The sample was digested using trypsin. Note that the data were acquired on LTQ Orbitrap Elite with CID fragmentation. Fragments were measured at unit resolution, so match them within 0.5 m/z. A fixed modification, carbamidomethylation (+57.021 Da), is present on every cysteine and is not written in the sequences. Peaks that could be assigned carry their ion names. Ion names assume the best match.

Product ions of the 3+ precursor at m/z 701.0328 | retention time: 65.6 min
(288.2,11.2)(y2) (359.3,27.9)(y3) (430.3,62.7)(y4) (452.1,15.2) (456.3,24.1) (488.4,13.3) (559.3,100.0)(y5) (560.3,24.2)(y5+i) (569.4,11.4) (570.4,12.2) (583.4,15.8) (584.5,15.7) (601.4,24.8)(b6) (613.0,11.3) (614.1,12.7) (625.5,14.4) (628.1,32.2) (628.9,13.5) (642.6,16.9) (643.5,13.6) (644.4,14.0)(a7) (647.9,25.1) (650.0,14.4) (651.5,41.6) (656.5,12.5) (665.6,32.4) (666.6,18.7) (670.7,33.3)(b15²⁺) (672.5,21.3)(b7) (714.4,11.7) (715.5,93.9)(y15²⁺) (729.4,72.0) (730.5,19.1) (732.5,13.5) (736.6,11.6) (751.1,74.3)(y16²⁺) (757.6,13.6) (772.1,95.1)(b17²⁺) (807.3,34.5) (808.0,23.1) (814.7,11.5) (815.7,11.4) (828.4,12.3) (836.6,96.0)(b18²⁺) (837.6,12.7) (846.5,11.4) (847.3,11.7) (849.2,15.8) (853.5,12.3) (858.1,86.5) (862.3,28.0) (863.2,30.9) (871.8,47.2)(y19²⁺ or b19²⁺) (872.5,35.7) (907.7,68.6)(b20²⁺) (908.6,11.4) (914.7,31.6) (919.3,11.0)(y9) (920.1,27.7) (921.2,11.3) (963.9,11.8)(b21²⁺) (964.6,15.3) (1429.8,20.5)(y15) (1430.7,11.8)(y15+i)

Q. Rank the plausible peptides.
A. VPYLAGAPLGDAGSAAMEAALR
Assignment confidence: 99%

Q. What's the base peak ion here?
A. m/z 559.3 is due to y5, that is, the last 5 residues (EAALR), charge 1+.